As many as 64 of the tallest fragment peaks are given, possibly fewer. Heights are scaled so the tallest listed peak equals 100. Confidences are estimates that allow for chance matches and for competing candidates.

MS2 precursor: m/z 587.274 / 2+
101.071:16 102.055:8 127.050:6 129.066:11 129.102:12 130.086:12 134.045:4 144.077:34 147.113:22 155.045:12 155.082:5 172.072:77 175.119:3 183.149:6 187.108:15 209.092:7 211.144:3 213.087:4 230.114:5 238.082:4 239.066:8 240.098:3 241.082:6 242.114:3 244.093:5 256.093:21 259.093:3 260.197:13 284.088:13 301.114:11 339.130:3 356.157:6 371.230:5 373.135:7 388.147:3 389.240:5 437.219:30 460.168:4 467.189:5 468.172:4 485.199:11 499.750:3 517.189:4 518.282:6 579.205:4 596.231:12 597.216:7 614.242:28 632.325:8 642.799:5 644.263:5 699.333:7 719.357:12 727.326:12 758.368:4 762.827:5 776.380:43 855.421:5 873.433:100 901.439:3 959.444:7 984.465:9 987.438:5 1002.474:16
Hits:
1. [Carbamyl]-QEPGSNEEIK - 99%
Mods: carbamylation on the N-terminus
Chemical formula: C47H76N14O21
Calculated mass: 1172.5309 Da
Share of listed intensity explained: 73%
Bonds covered: 9 of 9
From protein: Phospholipid hydroperoxide glutathione peroxidase GPX4 (GPX4, P36969)
Organism: Homo sapiens
Precursor neutral mass: 1172.533 Da
Explained peaks: {"y8": 873.433, "b1": 172.072, "y7": 776.380, "a1": 144.077, "y8(2+)": 437.219, "internal PGSNEE": 614.242, "y1": 147.113, "immonium Q": 101.071, "y9": 1002.474, "y2": 260.197, "b2-NH3": 284.088, "y1-NH3": 130.086, "y6": 719.357, "y1-H2O": 129.102, "b2": 301.114, "internal PGSNE": 485.199, "y9-H2O": 984.465, "immonium E": 102.055, "y5": 632.325, "internal NEE": 373.135, "internal PGSN": 356.157, "y4": 518.282, "internal EE-H2O": 241.082, "y3-H2O": 371.230, "y3": 389.240, "internal NE": 244.093, "internal PG": 155.082, "y8-H2O": 855.421, "y7-H2O": 758.368, "internal SNEE": 460.168, "internal PGS": 242.114, "internal EE": 259.093, "internal GSNE": 388.147}

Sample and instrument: The material is from Homo sapiens. Experimental condition: clinical group: histologically normal; time: adult; material: adrenal gland; extract: basic reversed-phase peptide fractionation; method: basic reversed-phase fractionation, LTQ Orbitrap Velos; fraction: 20. Protease for the digest: trypsin. These are HCD spectra.